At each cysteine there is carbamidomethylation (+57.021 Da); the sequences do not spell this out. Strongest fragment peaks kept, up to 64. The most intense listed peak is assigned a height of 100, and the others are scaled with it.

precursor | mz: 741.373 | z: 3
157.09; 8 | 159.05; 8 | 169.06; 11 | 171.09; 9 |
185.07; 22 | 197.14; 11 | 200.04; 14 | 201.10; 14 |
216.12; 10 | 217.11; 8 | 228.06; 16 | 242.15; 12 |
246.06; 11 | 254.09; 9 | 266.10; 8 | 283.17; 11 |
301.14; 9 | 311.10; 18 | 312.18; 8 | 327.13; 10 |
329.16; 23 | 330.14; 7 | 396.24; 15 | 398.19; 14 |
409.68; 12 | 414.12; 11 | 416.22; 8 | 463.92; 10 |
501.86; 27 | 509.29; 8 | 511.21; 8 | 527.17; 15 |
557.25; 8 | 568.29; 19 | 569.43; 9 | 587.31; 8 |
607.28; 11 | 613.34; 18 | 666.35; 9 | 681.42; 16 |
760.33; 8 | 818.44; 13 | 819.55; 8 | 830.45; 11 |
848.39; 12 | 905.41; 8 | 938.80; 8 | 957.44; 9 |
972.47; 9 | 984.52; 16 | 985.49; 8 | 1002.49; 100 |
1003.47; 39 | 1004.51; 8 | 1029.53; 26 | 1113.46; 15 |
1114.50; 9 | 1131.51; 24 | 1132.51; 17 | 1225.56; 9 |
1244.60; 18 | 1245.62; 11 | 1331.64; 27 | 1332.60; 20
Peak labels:
228.06 → b3-H2O
246.06 → b3
266.10 → y2-NH3
283.17 → y2
329.16 → b4-H2O
396.24 → y3
409.68 → y7^2 or y11-H2O^3
416.22 → b5-H2O
501.86 → y9^2
511.21 → y4
557.25 → y10-H2O^2
568.29 → y5
569.43 → y5 M+1
666.35 → y12^2
681.42 → y6
760.33 → b9-H2O
818.44 → y7
819.55 → y7 M+1
830.45 → y16^2
905.41 → y8
938.80 → y18^2
984.52 → y9-H2O
1002.49 → y9
1003.47 → y9 M+1
1131.51 → y10
1132.51 → y10 M+1
1244.60 → y11
1245.62 → y11 M+1
1331.64 → y12
1332.60 → y12 M+1
Candidate peptides:
  SGTTSESGALSLEPSHIGDLQK(+8) [0.99]
Formula: C86[13C]6H152N24[15N]2O37
Theoretical neutral mass: 2221.0954 Da
Bonds covered: 14 of 21
Source protein: FMR1-interacting protein NUFIP2 (NUFIP2, Q7Z417)
Protein positions: 582-603
Species: Homo sapiens
Residues whose order the peaks leave open: S1-T3, S5-E6, S7-L10, Q21-K22

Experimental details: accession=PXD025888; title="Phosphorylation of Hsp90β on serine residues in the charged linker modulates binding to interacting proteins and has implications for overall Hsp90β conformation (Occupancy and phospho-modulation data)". organism=Homo sapiens. Run on Orbitrap Fusion. Fragment tolerance: 0.5 m/z.